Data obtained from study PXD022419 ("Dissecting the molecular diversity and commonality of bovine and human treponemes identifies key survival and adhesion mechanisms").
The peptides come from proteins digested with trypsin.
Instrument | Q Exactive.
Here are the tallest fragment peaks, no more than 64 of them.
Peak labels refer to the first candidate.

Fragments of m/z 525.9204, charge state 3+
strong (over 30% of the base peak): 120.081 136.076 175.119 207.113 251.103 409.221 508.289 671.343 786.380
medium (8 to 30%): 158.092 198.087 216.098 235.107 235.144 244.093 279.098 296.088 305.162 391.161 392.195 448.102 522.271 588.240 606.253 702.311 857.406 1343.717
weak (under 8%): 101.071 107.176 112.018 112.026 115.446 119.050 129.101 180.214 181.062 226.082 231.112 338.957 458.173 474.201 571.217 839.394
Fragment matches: 175.119 -> y1 +R; 409.221 -> y3 +SF; 508.289 -> y4 +V; 786.380 -> y6 +DY; 857.406 -> y7 +A; 244.093 -> b2 +QD; 391.161 -> b3 +F; 606.253 -> b5 +TN; 158.092 -> y1-NH3; 305.162 -> y2-NH3; 392.195 -> y3-NH3; 226.082 -> b2-H2O; 474.201 -> b4-H2O; 588.240 -> b5-H2O; 702.311 -> b6-NH3; 101.071 -> a1; 216.098 -> a2; 207.113 -> internal SF-CO; 235.107 -> internal SF; 251.103 -> internal DY-CO; 279.098 -> internal DY; 120.081 -> F immonium; 136.076 -> Y immonium
Proposed peptide: QDFTNLADYVSFR
Match confidence: very strong, 99%
Other possibilities: none in contention
Modifications: none | Theoretical neutral mass: 1574.7365 Da | Bond coverage: 8 of 12 | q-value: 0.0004 | Stretches of unproven order: Q1-D2, T4-N5, D8-Y9, S11-F12